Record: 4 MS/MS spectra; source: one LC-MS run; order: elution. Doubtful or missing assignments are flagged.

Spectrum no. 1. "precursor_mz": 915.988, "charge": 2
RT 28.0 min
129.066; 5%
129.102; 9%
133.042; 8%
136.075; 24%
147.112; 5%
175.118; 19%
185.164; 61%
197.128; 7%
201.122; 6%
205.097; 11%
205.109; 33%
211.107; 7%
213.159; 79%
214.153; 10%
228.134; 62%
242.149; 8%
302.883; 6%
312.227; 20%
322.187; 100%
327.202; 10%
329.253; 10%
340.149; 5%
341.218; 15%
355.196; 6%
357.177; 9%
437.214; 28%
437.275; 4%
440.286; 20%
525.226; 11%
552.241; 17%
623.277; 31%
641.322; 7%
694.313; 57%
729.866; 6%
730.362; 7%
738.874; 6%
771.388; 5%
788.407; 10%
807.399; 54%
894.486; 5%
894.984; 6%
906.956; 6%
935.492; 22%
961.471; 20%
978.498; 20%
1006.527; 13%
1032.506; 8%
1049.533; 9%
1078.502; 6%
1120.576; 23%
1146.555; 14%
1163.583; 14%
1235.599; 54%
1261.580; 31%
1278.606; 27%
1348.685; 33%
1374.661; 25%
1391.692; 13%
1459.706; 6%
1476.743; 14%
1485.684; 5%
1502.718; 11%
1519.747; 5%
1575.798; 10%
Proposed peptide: VILEIDNARLAADDFR
Match confidence: 0.95
Mods: none | Intensity explained: 38% | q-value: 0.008 | Precursor neutral mass: 1829.961 Da
Peak annotations:
y1: 175.118
y2: 322.187
y3: 437.214
y4: 552.241
y5: 623.277
y6: 694.313
y7: 807.399
b2: 213.159
b4-H2O: 437.275
a2: 185.164

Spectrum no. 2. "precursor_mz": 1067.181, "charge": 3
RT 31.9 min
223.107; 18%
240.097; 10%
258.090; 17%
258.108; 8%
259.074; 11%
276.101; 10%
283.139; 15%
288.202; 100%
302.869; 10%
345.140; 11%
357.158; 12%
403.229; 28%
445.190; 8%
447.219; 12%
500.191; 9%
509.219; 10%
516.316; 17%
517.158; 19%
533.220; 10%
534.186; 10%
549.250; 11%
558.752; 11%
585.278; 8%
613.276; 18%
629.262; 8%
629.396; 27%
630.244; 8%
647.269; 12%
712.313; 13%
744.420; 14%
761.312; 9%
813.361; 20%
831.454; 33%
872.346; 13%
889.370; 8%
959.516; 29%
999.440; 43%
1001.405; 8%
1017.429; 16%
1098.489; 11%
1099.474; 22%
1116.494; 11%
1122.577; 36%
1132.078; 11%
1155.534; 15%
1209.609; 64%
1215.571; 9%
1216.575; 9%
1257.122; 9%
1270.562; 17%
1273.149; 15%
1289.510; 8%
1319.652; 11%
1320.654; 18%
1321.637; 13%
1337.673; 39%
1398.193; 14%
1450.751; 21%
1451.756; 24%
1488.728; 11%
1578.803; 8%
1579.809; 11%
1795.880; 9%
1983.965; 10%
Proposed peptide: not identified
Precursor neutral mass: 3198.521 Da

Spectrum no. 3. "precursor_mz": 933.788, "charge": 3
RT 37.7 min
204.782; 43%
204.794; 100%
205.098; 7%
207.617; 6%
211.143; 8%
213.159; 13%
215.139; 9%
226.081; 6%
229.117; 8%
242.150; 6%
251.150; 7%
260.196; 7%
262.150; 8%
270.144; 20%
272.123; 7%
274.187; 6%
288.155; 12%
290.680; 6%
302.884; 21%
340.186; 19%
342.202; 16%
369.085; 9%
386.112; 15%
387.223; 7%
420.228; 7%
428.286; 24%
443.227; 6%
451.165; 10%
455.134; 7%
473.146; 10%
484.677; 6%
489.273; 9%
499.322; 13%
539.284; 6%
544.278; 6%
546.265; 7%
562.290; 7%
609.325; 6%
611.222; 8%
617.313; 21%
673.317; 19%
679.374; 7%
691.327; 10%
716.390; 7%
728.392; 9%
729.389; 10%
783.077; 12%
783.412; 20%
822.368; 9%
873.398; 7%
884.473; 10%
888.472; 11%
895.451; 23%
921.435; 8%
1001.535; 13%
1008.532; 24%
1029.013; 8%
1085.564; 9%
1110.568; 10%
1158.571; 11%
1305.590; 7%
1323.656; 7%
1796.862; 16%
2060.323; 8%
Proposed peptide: unidentified
Precursor neutral mass: 2798.342 Da

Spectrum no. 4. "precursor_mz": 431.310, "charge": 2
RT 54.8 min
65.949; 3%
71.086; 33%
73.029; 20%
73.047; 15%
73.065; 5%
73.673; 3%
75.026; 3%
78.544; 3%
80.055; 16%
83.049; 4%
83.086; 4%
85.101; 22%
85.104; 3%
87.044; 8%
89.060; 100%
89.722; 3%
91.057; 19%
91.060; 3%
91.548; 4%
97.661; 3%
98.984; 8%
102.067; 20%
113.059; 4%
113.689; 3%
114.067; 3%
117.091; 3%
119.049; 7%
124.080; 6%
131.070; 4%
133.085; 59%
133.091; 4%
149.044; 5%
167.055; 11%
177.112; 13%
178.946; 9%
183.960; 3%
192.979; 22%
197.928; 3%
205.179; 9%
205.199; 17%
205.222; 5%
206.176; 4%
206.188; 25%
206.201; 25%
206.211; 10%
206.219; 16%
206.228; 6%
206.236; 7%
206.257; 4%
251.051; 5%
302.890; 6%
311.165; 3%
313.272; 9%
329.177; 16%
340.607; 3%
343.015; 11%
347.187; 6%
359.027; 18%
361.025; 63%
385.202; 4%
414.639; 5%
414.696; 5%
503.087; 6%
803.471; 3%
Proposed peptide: not identified
Precursor neutral mass: 860.605 Da

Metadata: The sample material stems from Mus musculus. Experimental condition: treatment: anti-MCCA antibody pull-down. The peptides come from proteins digested with trypsin. Fragmentation: HCD; instrument: Q Exactive.